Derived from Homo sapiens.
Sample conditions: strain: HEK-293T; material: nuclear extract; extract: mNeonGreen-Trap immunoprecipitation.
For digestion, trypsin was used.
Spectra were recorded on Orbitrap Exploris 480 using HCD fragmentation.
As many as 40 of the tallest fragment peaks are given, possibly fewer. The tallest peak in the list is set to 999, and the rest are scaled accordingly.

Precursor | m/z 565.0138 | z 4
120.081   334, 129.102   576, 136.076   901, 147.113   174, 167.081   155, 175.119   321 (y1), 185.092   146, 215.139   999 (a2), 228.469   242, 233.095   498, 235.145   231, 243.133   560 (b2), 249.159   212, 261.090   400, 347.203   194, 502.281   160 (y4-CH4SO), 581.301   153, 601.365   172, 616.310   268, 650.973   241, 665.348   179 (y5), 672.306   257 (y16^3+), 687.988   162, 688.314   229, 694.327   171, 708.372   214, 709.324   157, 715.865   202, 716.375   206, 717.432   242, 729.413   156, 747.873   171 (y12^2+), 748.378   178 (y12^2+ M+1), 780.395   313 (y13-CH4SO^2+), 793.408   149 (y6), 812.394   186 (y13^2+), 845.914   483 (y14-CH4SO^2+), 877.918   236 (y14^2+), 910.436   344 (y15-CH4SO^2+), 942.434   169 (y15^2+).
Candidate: LEMEMEAARHEHQVM[+15.9949]LMR, probability 55%; else LEMEMEAARHEHQVMLM[+15.9949]R, probability 35%
Positional isomers that this scan does not fully resolve.